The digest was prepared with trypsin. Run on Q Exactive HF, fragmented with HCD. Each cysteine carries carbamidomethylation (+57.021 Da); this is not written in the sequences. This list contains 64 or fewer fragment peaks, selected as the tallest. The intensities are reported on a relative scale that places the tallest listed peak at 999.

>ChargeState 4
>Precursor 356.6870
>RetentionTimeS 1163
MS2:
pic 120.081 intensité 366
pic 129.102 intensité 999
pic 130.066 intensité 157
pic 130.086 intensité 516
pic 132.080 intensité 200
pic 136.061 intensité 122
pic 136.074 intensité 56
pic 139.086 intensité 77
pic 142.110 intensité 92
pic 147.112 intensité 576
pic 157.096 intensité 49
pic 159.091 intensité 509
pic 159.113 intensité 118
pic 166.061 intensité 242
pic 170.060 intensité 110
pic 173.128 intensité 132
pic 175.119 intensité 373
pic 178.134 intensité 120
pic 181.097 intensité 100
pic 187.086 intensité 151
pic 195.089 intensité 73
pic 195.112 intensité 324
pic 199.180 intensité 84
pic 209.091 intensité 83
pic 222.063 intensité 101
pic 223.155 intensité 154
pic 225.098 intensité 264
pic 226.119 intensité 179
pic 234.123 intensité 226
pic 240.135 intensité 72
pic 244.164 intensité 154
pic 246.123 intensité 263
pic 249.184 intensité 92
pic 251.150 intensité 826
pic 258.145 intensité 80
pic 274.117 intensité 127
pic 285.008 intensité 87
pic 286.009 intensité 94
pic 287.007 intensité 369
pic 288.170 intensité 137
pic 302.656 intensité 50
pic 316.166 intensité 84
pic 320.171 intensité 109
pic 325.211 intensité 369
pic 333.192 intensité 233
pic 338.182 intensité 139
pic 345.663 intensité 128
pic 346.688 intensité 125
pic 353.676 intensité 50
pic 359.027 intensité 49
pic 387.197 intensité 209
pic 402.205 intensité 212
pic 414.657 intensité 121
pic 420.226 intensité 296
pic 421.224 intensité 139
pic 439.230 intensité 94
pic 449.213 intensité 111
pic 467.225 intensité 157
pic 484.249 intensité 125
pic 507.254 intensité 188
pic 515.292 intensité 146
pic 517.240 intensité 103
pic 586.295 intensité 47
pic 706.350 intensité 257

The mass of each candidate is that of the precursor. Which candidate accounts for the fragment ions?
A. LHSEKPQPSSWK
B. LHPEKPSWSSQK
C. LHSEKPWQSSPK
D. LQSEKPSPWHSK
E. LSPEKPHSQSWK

(A)

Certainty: firm, 99%
Assignments: 129.102 [y1-H2O]; 130.086 [y1-NH3]; 147.112 [y1]; 159.091 [immonium W]; 223.155 [a2]; 251.150 [b2]; 302.656 [y5^2]; 316.166 [y2-NH3]; 320.171 [b3-H2O]; 333.192 [y2]; 338.182 [b3]; 346.688 [b6^2]; 402.205 [b7-NH3^2]; 420.226 [y3]; 439.230 [a4]; 449.213 [b4-H2O]; 467.225 [b4]; 507.254 [y4]; 586.295 [y5-H2O]